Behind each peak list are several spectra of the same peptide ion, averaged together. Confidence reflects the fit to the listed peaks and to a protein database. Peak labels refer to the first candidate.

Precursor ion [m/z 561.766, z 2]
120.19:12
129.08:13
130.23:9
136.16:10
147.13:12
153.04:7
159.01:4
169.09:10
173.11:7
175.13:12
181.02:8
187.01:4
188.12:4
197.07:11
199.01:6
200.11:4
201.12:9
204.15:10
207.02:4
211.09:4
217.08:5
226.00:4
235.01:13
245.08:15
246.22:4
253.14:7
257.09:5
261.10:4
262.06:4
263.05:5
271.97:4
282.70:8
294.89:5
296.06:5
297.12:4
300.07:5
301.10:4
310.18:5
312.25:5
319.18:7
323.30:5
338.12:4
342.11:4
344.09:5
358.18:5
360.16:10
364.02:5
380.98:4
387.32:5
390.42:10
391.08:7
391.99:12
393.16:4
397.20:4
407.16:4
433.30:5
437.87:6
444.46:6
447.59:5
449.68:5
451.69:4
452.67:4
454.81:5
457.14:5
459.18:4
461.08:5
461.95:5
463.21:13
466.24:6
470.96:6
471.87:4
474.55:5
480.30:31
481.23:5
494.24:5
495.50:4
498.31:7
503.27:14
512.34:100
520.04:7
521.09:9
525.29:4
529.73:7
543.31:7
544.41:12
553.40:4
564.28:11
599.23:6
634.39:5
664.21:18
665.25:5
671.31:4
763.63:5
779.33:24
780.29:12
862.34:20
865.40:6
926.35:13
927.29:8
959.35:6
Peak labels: 136.16 Imm-Y, 169.09 a2, 175.13 y1, 197.07 b2, 338.12 y2, 344.09 b3, 390.42 y7^2+, 459.18 b4, 466.24 y4, 503.27 y9-H2O^2+, 512.34 y9^2+, 664.21 y6, 665.25 y6 isotope, 779.33 y7, 780.29 y7 isotope, 926.35 y8, 927.29 y8 isotope
Peptide candidates:
1. VPM(ox)DTPGAYR, 99%
Modified residues: oxidation on M3
Formula: C48H75N13O16S
Calculated monoisotopic mass: 1121.5175 Da
Share of listed intensity explained: 33%
Cleavages seen: 7 of 9
Order not shown by the fragments: T5-P6, G7-A8

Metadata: Taxon: Zea mays. Method used for fragmentation: HCD. Low-resolution MS/MS; allow 0.5 m/z on fragment masses.